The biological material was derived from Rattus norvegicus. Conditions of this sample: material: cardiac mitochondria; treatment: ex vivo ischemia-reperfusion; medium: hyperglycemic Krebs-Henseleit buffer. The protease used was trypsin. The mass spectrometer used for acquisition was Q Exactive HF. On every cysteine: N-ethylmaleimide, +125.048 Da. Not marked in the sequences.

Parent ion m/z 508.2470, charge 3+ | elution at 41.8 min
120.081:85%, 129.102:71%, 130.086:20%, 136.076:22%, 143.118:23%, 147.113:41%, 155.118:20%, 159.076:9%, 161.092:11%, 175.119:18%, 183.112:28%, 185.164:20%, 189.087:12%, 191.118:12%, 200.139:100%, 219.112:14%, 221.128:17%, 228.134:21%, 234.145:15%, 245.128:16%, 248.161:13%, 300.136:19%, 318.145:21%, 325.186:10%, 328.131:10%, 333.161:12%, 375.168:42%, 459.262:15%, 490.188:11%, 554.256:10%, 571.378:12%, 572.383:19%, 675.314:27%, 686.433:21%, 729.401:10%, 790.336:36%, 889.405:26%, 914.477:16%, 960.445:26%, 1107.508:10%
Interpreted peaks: 147.11 is y1+ | 375.17 is y2+ | 490.19 is y3+ | 675.31 is y5+ | 790.34 is y6+ | 889.41 is y7+ | 960.45 is y8+ | 1107.51 is y9+ | 554.26 is y9++ | 228.13 is b2+ | 129.10 is y1-H2O+ | 130.09 is y1-NH3+ | 200.14 is a2+ | 161.09 is int(ST-CO) | 189.09 is int(ST) | 191.12 is int(FA-CO) | 219.11 is int(FA) | 120.08 is F immonium
Peptide: NLSTFAVDGKDCK
Match probability: 99%
Calculated monoisotopic mass: 1521.7133 Da | Share of listed intensity explained: 61% | Cleavages seen: 9 of 12 | Observed mass: 1521.719 Da